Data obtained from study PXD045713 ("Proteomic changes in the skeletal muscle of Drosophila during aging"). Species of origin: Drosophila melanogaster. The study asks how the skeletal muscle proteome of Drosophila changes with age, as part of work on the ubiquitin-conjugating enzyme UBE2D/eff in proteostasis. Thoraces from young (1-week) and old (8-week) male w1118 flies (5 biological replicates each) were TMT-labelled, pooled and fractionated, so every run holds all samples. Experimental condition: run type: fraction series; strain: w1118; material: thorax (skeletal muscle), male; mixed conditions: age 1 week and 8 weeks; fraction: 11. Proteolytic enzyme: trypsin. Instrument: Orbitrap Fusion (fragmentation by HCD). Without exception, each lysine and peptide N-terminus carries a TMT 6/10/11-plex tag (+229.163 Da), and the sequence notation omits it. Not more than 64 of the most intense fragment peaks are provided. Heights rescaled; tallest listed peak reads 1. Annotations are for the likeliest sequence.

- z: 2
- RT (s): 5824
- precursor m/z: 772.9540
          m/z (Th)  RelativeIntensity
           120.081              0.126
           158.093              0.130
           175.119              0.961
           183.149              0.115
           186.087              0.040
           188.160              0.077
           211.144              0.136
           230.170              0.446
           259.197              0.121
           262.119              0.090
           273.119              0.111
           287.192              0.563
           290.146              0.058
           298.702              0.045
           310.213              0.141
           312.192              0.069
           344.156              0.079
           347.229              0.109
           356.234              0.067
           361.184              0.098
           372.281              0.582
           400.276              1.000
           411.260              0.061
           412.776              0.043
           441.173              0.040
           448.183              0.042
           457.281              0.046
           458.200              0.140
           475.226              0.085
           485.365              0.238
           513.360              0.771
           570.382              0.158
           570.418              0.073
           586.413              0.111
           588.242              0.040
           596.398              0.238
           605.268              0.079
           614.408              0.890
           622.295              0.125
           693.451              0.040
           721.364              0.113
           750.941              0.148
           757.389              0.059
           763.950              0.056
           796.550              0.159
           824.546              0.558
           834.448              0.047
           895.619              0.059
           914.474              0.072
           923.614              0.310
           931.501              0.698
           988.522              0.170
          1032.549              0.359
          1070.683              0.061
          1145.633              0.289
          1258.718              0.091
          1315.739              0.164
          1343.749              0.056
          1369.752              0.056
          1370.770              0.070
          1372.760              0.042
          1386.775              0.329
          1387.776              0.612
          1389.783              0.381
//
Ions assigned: 175.119 y_1, 290.146 y_2, 361.184 y_3, 475.226 y_4, 622.295 y_5, 721.364 y_6, 834.448 y_7, 931.501 y_8, 1032.549 y_9, 1145.633 y_10, 1258.718 y_11, 287.192 b_1, 400.276 b_2, 513.360 b_3, 614.408 b_4, 824.546 b_6, 923.614 b_7, 1070.683 b_8, 158.093 y_1-NH3, 273.119 y_2-NH3, 344.156 y_3-NH3, 458.200 y_4-NH3, 605.268 y_5-NH3, 914.474 y_8-NH3, 596.398 b_4-H2O, 693.451 b_5-H2O, 259.197 a_1, 372.281 a_2, 485.365 a_3, 586.413 a_4, 796.550 a_6, 895.619 a_7, 763.950 prec-H2O^2+, 183.149 internal PI-CO, 186.087 internal NA, 211.144 internal PI, 262.119 internal FN, 310.213 internal PIV, 312.192 internal ITP, 411.260 internal TPIV, 448.183 internal FNAD, 457.281 internal PIVF, 120.081 immonium F, 230.170 tag ion
Putative peptide: GLITPIVFNADR (0.99)
Mods: only the fixed ones | Monoisotopic mass: 1543.8925 Da | Cleavages seen: 11 of 11 | Neutral mass: 1543.893 Da | Order taken from the database: none